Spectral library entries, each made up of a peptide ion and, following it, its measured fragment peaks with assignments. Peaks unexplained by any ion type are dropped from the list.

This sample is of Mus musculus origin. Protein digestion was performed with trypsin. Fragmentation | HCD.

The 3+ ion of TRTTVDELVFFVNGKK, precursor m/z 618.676
m/z 102.055 | height 105 | ann Imm-E
m/z 120.081 | height 999 | ann Imm-F
m/z 129.102 | height 360 | ann y1-H2O
m/z 130.086 | height 76 | ann y1-NH3
m/z 147.113 | height 142 | ann y1
m/z 186.124 | height 131 | ann int GK
m/z 219.149 | height 166 | ann int VF-CO
m/z 241.129 | height 52 | ann b2-NH3
m/z 245.077 | height 102 | ann int DE
m/z 247.144 | height 112 | ann int VF
m/z 267.149 | height 169 | ann int FF-CO
m/z 275.208 | height 60 | ann y2
m/z 295.144 | height 144 | ann int FF
m/z 300.166 | height 78 | ann int NGK
m/z 332.229 | height 101 | ann y3
m/z 394.212 | height 72 | ann int VFF
m/z 420.241 | height 44 | ann y7^2
m/z 429.245 | height 92 | ann y4-NH3
m/z 446.272 | height 208 | ann y4
m/z 460.251 | height 51 | ann b4
m/z 531.324 | height 44 | ann a5
m/z 545.340 | height 225 | ann y5
m/z 559.319 | height 87 | ann b5
m/z 674.346 | height 499 | ann b6
m/z 692.408 | height 297 | ann y6
m/z 775.393 | height 116 | ann a7
m/z 803.388 | height 885 | ann b7
m/z 839.477 | height 412 | ann y7
m/z 888.478 | height 158 | ann a8
m/z 916.473 | height 457 | ann b8
m/z 938.546 | height 113 | ann y8
m/z 987.547 | height 93 | ann a9
m/z 1015.542 | height 111 | ann b9
Confidence in the match: 99%

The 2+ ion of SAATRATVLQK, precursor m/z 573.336
m/z 101.071 | height 322 | ann Imm-Q
m/z 129.102 | height 803 | ann y1-H2O
m/z 130.086 | height 612 | ann y1-NH3
m/z 131.082 | height 290 | ann a2
m/z 147.113 | height 568 | ann y1
m/z 159.076 | height 295 | ann b2
m/z 201.123 | height 44 | ann int TV
m/z 242.150 | height 105 | ann int LQ
m/z 257.161 | height 417 | ann y2-H2O
m/z 258.145 | height 568 | ann y2-NH3
m/z 275.171 | height 167 | ann y2
m/z 321.171 | height 39 | ann b7-H2O^2
m/z 388.254 | height 111 | ann y3
m/z 487.262 | height 110 | ann b5
m/z 564.821 | height 172 | ann parent-NH3^2
m/z 641.339 | height 50 | ann b7-H2O
m/z 659.348 | height 242 | ann b7
m/z 730.419 | height 539 | ann a8
m/z 758.416 | height 999 | ann b8
m/z 843.504 | height 597 | ann a9
m/z 871.498 | height 809 | ann b9
m/z 971.562 | height 175 | ann a10
m/z 987.594 | height 45 | ann y9
m/z 999.560 | height 280 | ann b10
Confidence in the match: 99%

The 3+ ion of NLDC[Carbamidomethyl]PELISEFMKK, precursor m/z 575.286
m/z 102.055 | height 80 | ann Imm-E
m/z 120.081 | height 317 | ann Imm-F
m/z 129.103 | height 687 | ann y1-H2O
m/z 130.087 | height 150 | ann y1-NH3
m/z 133.043 | height 120 | ann Imm-C(cam)
m/z 147.113 | height 201 | ann y1
m/z 183.113 | height 414 | ann int IS-H2O
m/z 199.108 | height 204 | ann int PE-CO
m/z 200.140 | height 999 | ann a2
m/z 201.124 | height 78 | ann int IS
m/z 211.108 | height 121 | ann b2-NH3
m/z 217.082 | height 166 | ann int SE
m/z 227.103 | height 554 | ann int PE
m/z 228.135 | height 220 | ann b2
m/z 248.070 | height 95 | ann int DC[Carbamidomethyl]-CO
m/z 260.143 | height 177 | ann int MK
m/z 275.208 | height 246 | ann y2
m/z 276.065 | height 188 | ann int DC[Carbamidomethyl]
m/z 340.187 | height 321 | ann int PEL
m/z 364.150 | height 296 | ann int SEF
m/z 387.133 | height 187 | ann int C[Carbamidomethyl]PE
m/z 406.249 | height 126 | ann y3
m/z 503.192 | height 75 | ann b4
m/z 553.318 | height 171 | ann y4
m/z 611.331 | height 108 | ann y10^2
m/z 682.361 | height 100 | ann y5
m/z 769.392 | height 518 | ann y6
m/z 882.476 | height 308 | ann y7
m/z 995.561 | height 187 | ann y8
m/z 1221.656 | height 132 | ann y10
Confidence in the match: 99%

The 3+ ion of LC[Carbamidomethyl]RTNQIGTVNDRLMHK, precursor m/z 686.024
m/z 110.072 | height 999 | ann Imm-H
m/z 129.102 | height 624 | ann y1-H2O
m/z 130.086 | height 565 | ann y1-NH3
m/z 147.113 | height 431 | ann y1
m/z 266.161 | height 241 | ann y2-H2O
m/z 284.172 | height 203 | ann y2
m/z 387.190 | height 85 | ann b6^2
m/z 645.315 | height 273 | ann b5
m/z 680.019 | height 203 | ann parent-H2O^3
m/z 745.376 | height 234 | ann a6
m/z 764.885 | height 196 | ann b13^2
m/z 765.388 | height 248 | ann b13^2 13C
m/z 773.374 | height 519 | ann b6
m/z 799.421 | height 133 | ann y6
m/z 821.437 | height 70 | ann b14^2
m/z 886.453 | height 75 | ann b7
m/z 886.949 | height 390 | ann b15^2
m/z 913.464 | height 205 | ann y7
m/z 955.476 | height 266 | ann b16^2
m/z 1012.534 | height 82 | ann y8
m/z 1113.585 | height 74 | ann y9
m/z 1153.580 | height 72 | ann y10-NH3
m/z 1170.607 | height 300 | ann y10
m/z 1372.658 | height 83 | ann b12
Confidence in the match: 99%